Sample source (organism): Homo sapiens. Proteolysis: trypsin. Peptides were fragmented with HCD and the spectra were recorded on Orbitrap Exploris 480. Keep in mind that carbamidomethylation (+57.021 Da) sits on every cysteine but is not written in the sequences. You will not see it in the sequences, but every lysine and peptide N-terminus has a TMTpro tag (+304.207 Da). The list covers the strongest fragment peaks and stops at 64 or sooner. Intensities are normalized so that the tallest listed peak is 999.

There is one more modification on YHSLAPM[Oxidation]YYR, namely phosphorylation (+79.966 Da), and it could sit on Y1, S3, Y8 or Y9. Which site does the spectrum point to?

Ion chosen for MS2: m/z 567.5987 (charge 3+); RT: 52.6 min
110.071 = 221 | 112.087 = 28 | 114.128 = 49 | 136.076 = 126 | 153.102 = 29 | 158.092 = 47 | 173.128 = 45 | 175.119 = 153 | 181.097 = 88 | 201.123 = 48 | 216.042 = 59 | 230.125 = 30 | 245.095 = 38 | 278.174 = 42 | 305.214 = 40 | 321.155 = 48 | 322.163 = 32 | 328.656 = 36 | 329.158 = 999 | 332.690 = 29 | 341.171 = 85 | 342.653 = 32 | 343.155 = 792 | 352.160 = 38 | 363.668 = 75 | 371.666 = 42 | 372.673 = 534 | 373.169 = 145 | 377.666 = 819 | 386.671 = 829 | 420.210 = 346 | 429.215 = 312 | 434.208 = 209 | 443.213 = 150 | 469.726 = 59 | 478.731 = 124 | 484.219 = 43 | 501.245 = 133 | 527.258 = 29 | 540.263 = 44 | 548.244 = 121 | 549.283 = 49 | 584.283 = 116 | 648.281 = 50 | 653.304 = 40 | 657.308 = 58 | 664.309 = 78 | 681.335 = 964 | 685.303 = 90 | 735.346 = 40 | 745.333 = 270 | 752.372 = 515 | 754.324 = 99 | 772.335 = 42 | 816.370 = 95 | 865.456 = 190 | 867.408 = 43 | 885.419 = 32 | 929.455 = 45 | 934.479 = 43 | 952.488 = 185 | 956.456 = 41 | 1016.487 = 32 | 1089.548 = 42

Y1 bears the modification, and the peptide is Y[Phospho]HSLAPM[Oxidation]YYR. b2++ at 343.155, b1 at 548.244 and b2 at 685.303 will fit Y1 but will not fit S3. ion(s): b2++ at 343.155, b3++ at 386.671 and y5 at 745.333 | fits: Y1 | does not fit: Y8. The signal assigned to b2++ at 343.155, b3++ at 386.671 and y5 at 745.333 is compatible with Y1 and not with Y9.

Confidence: almost certain, 99%
Peak labels: 110.071 is imm. H; 112.087 is imm. R-NH3; 136.076 is imm. Y; 158.092 is y1-NH3; 173.128 is internal SL-CO; 175.119 is y1; 201.123 is internal SL; 216.042 is imm. Y(ph); 245.095 is internal PM[Oxidation]; 305.214 is tag ion; 321.155 is y2-NH3; 341.171 is y5-CH4SO++; 343.155 is b2++; 373.169 is y5++; 377.666 is b3-H2O++; 386.671 is b3++; 429.215 is internal LAPM[Oxidation]; 434.208 is b4-H2O++; 443.213 is b4++; 469.726 is b5-H2O++; 478.731 is b5++; 484.219 is y3-NH3; 501.245 is y3; 527.258 is b6++; 548.244 is b1; 584.283 is y4-CH4SO; 648.281 is y4; 657.308 is a2; 681.335 is y5-CH4SO; 685.303 is b2; 745.333 is y5; 752.372 is y6-CH4SO; 754.324 is b3-H2O; 772.335 is b3; 816.370 is y6; 865.456 is y7-CH4SO; 867.408 is b4-H2O; 885.419 is b4; 929.455 is y7; 952.488 is y8-CH4SO; 956.456 is b5; 1016.487 is y8; 1089.548 is y9-CH4SO